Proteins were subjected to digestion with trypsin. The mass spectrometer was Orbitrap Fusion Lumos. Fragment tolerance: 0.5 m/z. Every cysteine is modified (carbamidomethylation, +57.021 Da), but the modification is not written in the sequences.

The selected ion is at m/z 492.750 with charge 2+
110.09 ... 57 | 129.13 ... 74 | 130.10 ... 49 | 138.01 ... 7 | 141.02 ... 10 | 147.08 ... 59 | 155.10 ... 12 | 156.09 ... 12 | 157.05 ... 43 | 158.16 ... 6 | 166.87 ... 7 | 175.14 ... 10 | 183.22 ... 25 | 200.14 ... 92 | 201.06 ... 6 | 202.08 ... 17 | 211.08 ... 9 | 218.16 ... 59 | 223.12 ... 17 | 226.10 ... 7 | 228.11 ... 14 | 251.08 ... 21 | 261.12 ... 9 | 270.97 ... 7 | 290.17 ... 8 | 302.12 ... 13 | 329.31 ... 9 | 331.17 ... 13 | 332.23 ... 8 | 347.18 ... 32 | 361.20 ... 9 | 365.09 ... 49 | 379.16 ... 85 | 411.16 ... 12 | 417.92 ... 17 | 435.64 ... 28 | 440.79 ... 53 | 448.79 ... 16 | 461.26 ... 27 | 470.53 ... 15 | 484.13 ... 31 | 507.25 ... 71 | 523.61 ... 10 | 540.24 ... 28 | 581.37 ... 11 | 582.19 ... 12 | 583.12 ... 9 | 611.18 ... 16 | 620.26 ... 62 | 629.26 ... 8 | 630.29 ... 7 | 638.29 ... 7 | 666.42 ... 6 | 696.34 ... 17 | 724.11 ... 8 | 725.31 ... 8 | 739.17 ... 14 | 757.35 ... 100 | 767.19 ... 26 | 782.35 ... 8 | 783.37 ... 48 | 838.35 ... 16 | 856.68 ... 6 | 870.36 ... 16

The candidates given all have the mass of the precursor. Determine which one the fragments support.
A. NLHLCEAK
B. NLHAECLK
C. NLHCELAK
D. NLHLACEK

A; NLHLCEAK. Matching the b and y ions to the spectrum gives 14 for A, 11 for B, 12 for C and 10 for D.

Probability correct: 99%
Labelled peaks: 110.09 H immonium, 129.13 y1-18, 147.08 y1, 200.14 a2, 211.08 b2-17, 218.16 y2, 228.11 b2, 347.18 y3, 365.09 b3, 379.16 y6^2+, 461.26 b4-17, 507.25 y4, 620.26 y5, 638.29 b5, 757.35 y6, 767.19 b6, 838.35 b7, 870.36 y7